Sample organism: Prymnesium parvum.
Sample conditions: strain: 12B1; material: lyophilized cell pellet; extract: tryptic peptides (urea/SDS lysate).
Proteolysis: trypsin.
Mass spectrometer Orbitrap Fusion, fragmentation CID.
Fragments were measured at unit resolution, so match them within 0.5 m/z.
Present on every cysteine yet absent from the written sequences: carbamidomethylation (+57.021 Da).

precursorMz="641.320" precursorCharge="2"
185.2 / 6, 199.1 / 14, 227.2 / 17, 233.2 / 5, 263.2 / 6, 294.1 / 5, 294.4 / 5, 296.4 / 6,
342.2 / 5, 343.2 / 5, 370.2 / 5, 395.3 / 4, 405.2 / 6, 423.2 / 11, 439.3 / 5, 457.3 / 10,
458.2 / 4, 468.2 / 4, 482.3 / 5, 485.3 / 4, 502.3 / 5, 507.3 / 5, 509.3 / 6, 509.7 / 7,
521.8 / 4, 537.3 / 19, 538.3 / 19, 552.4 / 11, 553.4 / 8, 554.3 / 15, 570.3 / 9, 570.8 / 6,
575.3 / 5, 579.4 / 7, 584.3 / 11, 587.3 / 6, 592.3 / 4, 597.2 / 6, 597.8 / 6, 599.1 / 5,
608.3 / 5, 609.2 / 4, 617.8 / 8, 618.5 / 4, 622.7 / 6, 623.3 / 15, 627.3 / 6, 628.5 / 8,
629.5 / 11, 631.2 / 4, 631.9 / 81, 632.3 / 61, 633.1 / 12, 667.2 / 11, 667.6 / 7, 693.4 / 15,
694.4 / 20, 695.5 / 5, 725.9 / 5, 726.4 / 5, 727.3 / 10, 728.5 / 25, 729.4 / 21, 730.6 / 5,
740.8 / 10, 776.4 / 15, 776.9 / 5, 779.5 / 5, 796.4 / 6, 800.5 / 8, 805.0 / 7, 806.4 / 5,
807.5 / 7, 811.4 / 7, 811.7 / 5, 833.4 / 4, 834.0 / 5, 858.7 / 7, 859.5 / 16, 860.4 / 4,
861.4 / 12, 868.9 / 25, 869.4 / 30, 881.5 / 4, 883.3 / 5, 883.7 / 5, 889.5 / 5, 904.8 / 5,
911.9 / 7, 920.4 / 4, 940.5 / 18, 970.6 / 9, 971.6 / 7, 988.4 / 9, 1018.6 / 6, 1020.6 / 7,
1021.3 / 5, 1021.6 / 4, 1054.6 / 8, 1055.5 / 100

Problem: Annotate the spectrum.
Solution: 294.1 (y2 +FK), 423.2 (y3 +E), 554.3 (y4 +M), 796.4 (y6 +EL), 940.5 (y8 +GS), 1055.5 (y9 +D), 227.2 (b2 +LL), 342.2 (b3 +D), 728.5 (b7), 859.5 (b8 +M), 988.4 (b9 +E), 537.3 (y4-NH3), 468.2 (b5-H2O), 597.2 (b6-H2O), 970.6 (b9-H2O), 199.1 (a2), 631.9 (precursor-H2O^2), 860.4 (b8+i)

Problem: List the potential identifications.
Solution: LLDGSELMEFK [confident]

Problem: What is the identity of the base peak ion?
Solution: The annotation at m/z 1055.5 is y9, which stands for the last 9 residues (DGSELMEFK), charge 1+.